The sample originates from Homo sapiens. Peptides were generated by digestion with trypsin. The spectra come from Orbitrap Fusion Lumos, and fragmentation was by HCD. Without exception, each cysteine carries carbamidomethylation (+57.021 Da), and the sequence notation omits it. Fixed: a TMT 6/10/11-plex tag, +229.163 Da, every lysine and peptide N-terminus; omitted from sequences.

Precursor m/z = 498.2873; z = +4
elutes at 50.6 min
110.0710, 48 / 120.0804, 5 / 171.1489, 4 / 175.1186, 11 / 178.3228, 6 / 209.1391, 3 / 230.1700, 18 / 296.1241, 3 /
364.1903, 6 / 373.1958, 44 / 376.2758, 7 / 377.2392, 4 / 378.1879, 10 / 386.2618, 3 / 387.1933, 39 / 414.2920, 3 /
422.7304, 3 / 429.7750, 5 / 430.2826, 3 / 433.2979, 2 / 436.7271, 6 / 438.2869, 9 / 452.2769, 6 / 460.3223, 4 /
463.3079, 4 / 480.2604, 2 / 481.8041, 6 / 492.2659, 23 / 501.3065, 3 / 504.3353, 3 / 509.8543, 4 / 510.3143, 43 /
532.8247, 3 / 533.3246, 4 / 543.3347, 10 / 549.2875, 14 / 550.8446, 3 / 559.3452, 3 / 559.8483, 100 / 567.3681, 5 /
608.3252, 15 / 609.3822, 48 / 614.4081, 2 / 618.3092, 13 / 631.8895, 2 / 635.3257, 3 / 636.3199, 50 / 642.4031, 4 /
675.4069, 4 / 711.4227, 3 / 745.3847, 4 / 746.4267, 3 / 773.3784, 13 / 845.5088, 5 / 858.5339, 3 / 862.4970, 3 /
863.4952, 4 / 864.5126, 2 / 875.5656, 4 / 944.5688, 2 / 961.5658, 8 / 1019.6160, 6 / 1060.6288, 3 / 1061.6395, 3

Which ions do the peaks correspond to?
175.1186: y1 +R, 875.5656: y5, 438.2869: y5^2, 481.8041: y6^2 +S, 1019.6160: y7 +G, 510.3143: y7^2, 559.8483: y8^2 +V, 609.3822: y9^2 +V, 452.2769: y10^3 +H, 377.2392: b1 +F, 492.2659: b2 +N[Deamidated], 549.2875: b3 +G, 636.3199: b4 +S, 773.3784: b5 +H, 387.1933: b5^2, 436.7271: b6^2 +V, 858.5339: y5-17, 429.7750: y5-17^2, 501.3065: y7-18^2, 550.8446: y8-18^2, 618.3092: b4-18, 378.1879: b5-18^2, 608.3252: a4, 745.3847: a5, 110.0710: immonium H, 120.0804: immonium F, 230.1700: tag ion

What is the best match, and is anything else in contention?
FN[Deamidated]GSHVVGSPFKVR (0.99)

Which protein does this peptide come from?
Filamin-B (FLNB, O75369), residues 2361 to 2374.